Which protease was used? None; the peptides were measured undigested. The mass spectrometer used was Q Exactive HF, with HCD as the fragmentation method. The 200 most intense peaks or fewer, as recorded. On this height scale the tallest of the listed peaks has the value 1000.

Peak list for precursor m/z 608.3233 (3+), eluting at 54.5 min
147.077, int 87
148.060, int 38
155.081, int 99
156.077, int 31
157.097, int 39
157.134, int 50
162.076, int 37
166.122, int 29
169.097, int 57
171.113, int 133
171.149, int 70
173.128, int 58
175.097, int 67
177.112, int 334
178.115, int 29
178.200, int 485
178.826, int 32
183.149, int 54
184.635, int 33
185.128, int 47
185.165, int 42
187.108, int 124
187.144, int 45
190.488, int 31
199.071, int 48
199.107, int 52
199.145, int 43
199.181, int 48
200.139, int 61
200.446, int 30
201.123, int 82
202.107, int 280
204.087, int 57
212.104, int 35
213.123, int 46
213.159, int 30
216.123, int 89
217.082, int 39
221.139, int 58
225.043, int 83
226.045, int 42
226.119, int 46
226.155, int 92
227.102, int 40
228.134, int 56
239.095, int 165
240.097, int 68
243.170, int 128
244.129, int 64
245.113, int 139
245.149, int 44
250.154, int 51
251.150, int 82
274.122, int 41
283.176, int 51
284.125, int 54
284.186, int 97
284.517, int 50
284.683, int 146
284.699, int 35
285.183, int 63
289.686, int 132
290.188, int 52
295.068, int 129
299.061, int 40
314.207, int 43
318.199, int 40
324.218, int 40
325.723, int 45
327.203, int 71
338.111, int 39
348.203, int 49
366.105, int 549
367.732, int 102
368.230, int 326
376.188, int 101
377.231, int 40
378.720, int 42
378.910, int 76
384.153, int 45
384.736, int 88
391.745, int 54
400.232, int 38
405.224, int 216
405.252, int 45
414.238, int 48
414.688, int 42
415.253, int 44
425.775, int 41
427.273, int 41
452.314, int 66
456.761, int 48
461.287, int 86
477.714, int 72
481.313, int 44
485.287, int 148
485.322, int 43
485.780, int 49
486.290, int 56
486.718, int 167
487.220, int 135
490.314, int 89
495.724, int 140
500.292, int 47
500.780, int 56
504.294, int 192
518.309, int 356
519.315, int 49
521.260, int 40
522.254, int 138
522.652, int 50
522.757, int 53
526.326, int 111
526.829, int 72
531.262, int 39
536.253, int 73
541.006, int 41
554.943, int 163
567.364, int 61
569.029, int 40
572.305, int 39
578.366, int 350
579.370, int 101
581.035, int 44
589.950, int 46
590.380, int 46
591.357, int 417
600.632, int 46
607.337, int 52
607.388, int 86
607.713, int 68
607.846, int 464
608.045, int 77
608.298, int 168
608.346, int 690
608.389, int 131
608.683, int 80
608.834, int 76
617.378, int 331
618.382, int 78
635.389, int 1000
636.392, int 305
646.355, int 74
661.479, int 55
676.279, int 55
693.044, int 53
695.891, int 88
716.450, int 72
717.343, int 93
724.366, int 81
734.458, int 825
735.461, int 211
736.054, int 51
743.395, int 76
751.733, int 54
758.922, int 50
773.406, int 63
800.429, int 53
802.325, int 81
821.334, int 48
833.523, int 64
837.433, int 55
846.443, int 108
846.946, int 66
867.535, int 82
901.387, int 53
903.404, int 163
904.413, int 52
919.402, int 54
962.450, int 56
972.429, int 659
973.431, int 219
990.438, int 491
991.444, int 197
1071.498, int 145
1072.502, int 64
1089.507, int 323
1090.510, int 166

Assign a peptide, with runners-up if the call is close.
GLDKSESEGSVVGPLHLV - firm, 99%

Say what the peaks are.
y3 +HLV 368.230 | y4 +L 481.313 | y5 +P 578.366 | y5^2 289.686 | y6 +G 635.389 | y6^2 318.199 | y7 +V 734.458 | y7^2 367.732 | y8 +V 833.523 | b2 +GL 171.113 | b4 +DK 414.238 | b7 +SES 717.343 | b9 +EG 903.404 | b10 +S 990.438 | b10^2 495.724 | b11 +V 1089.507 | y2-18 213.159 | b4-17^2 199.107 | b8-18^2 414.688 | b10-18 972.429 | b10-18^2 486.718 | b11-18 1071.498 | b11-18^2 536.253 | a10 962.450 | int. GSV-18 226.119 | int. GSV 244.129 | int. PLH 348.203 | int. GPLH 405.224 | int. PLHL 461.287 | y5^2 M+1 290.188 | b10-18^2 M+1 487.220 | y5 M+1 579.370 | y6 M+1 636.392 | y7 M+1 735.461 | b9 M+1 904.413 | b10-18 M+1 973.431 | b10 M+1 991.444 | b11-18 M+1 1072.502 | b11 M+1 1090.510